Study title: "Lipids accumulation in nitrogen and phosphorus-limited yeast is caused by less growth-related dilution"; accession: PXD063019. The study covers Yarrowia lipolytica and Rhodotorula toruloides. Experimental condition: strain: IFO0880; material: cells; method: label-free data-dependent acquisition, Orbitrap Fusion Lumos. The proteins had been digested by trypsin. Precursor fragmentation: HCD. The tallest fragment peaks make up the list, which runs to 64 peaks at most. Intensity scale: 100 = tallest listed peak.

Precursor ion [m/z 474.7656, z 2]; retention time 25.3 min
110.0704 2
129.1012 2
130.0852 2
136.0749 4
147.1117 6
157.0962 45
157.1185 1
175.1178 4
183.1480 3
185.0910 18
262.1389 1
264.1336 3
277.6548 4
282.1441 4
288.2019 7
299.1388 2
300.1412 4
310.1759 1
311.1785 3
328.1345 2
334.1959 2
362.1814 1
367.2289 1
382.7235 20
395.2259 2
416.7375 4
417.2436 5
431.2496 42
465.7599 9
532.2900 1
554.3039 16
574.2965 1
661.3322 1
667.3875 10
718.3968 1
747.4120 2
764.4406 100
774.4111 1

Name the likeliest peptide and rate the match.
SPPLHELR
P(correct): 0.99

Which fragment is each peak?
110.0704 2 imm. H
129.1012 2 unassigned
130.0852 2 unassigned
136.0749 4 unassigned
147.1117 6 unassigned
157.0962 45 a2
157.1185 1 unassigned
175.1178 4 y1
183.1480 3 unassigned
185.0910 18 b2
262.1389 1 unassigned
264.1336 3 b3-H2O
277.6548 4 y4++
282.1441 4 b3
288.2019 7 y2
299.1388 2 unassigned
300.1412 4 unassigned
310.1759 1 unassigned
311.1785 3 unassigned
328.1345 2 unassigned
334.1959 2 y5++
362.1814 1 unassigned
367.2289 1 unassigned
382.7235 20 y6++
395.2259 2 b4
416.7375 4 unassigned
417.2436 5 y3
431.2496 42 y7++
465.7599 9 p-H2O++
532.2900 1 b5
554.3039 16 y4
574.2965 1 int PPLHE
661.3322 1 b6
667.3875 10 y5
718.3968 1 unassigned
747.4120 2 y6-NH3
764.4406 100 y6
774.4111 1 b7

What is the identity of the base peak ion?
m/z 764.4406 is due to y6, that is, the last 6 residues (PLHELR), charge 1+.